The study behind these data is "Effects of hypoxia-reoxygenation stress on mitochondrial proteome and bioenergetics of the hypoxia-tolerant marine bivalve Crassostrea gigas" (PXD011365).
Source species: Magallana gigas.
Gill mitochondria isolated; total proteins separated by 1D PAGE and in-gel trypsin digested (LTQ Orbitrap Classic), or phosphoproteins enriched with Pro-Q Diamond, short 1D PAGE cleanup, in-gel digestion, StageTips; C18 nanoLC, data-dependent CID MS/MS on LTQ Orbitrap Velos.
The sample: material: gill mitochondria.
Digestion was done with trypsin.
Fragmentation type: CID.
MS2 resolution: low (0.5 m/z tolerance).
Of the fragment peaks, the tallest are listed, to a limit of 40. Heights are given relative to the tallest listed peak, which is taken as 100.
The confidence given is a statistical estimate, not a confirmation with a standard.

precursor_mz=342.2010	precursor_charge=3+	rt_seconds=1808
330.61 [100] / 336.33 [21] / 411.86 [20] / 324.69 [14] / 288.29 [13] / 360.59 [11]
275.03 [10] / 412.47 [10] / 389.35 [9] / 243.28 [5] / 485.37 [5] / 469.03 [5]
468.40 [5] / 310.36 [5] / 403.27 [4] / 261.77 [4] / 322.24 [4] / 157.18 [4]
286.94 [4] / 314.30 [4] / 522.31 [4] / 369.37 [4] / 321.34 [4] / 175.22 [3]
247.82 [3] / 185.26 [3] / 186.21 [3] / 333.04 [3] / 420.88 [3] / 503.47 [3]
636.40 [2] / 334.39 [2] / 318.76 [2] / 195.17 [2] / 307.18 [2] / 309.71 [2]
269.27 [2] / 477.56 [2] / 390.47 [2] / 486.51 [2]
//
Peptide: ALHLSNTLR
Confidence: 0.99
Modified residues: none
Molecular formula: C44H77N15O13
Theoretical neutral mass: 1023.5825 Da
Error: -1.3 ppm
Neutral mass: 1023.581 Da
Order not shown by the fragments: A1-L2, L4-S5
Assignments:
y1+	175.22
b2+	185.26
b5++	261.77
y2+	288.29
b3+	322.24
parent-H2O+++	336.33
b7-H2O++ or b7-NH3++	360.59
b7++	369.37
y3+	389.35
y3+ M+1	390.47
y7-H2O++	411.86
y7++	420.88
y4-H2O+	485.37
y4-H2O+ M+1	486.51
y4+	503.47
b5+	522.31
b6+	636.40